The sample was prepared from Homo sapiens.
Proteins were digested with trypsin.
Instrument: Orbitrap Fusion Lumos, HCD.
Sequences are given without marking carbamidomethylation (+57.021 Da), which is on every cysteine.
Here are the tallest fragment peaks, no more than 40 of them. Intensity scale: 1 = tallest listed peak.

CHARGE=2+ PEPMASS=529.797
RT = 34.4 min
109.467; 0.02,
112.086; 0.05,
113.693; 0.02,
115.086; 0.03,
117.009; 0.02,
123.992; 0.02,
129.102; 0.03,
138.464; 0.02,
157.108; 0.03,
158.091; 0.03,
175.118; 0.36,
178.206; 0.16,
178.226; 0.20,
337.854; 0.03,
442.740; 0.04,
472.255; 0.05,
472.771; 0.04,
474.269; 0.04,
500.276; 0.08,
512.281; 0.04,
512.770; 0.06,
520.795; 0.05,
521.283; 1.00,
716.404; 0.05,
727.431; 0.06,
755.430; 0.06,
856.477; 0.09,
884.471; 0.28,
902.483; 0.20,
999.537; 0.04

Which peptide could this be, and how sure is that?
RWK(+114.04)GLER - high

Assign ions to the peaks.
112.086 → imm(R-NH3)
157.108 → y1-H2O
158.091 → y1-NH3
175.118 → y1
442.740 → b6^2+
474.269 → y4
520.795 → parent-H2O^2+
521.283 → parent-NH3^2+
716.404 → y5
727.431 → a5
755.430 → b5
856.477 → a6
884.471 → b6
902.483 → y6

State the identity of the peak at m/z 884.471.
That peak, m/z 884.471, is b6: the first 6 residues (RWKGLE), charge 1+.